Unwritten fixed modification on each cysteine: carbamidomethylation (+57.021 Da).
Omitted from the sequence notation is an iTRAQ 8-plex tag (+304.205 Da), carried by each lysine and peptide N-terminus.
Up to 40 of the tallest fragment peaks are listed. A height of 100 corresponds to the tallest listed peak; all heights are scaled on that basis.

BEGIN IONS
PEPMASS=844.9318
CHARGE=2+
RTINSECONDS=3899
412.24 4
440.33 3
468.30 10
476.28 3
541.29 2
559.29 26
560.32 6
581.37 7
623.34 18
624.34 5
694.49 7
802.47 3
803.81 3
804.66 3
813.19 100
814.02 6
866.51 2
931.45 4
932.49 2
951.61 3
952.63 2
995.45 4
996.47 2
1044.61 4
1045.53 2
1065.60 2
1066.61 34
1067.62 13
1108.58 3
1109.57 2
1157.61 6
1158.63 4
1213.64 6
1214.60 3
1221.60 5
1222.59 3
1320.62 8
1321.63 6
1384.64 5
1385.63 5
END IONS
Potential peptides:
  YLLEQDFPGM(ox)R | 99%
Mods: oxidation on M10; Chemical formula: C69[13C]7H117N18[15N]O22S; Calculated mass: 1687.8546 Da; Share of listed intensity explained: 39%; Bond coverage: 6 of 10; Measured neutral mass: 1687.849 Da; Order not fixed by the main ion series: E4-Q5, P8-R11
Identified fragments: 476.28 [y4], 623.34 [y5], 995.45 [y8], 1108.58 [y9], 1221.60 [y10], 468.30 [b1], 581.37 [b2], 694.49 [b3], 951.61 [b5], 1066.61 [b6], 1213.64 [b7], 440.33 [a1], 624.34 [y5 isotope], 952.63 [b5 isotope], 996.47 [y8 isotope], 1067.62 [b6 isotope], 1109.57 [y9 isotope], 1214.60 [b7 isotope], 1222.59 [y10 isotope]

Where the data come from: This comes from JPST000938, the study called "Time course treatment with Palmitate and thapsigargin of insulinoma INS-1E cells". Species of origin: Rattus rattus. Sample details: material: INS-1E insulinoma cells; strain: INS-1E. enzyme=trypsin. Fragmentation by CID; spectra measured on LTQ Orbitrap Velos. Fragments were measured at unit resolution, so match them within 0.5 m/z.